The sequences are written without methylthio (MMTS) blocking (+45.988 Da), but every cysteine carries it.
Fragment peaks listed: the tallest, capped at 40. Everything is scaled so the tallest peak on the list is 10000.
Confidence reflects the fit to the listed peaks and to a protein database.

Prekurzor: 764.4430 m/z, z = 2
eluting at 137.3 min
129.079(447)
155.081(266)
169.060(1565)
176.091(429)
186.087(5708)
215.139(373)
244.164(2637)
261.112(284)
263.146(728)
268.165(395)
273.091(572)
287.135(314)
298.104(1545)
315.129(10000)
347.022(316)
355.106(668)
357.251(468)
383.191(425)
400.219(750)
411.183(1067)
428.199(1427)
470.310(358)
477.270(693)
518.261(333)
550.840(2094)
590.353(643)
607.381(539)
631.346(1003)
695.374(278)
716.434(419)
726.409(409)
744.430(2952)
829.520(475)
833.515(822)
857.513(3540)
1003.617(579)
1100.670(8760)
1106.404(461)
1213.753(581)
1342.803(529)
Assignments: 155.08 is PG internal, 169.06 is b2-NH3, 186.09 is b2, 244.16 is y2, 268.17 is LPG internal, 287.14 is a3, 298.10 is b3-NH3, 315.13 is b3, 357.25 is y3, 411.18 is b4-NH3, 477.27 is ISYL internal, 518.26 is PGISY internal, 550.84 is y10(2+), 607.38 is y11(2+), 631.35 is PGISYL internal, 695.37 is b7, 833.52 is y7, 1003.62 is y9, 1100.67 is y10, 1213.75 is y11, 1342.80 is y12
Candidate sequences:
  GQELPGISYLLIPK (prob. 99%)
Modified residues: none; Molecular formula: C72H118N16O20; Precursor mass error: +0.4 ppm; Explained intensity: 72%; Backbone bonds with an ion: 7 of 13; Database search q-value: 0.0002; Protein match: DUF4794 domain-containing protein (HPBE_LOCUS426, A0A183F2Q1); Protein's organism: Heligmosomoides polygyrus; Order taken from the database: G1-Q2, G6-I7, S8-L11, P13-K14

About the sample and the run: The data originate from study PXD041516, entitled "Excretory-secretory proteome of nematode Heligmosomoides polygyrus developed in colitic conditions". This sample is of Heligmosomoides polygyrus bakeri origin. The sample: material: excretory-secretory products; time: L4 stage (6 days post infection). Cleaved with trypsin. Tandem mass spectra were obtained on LTQ Orbitrap Elite.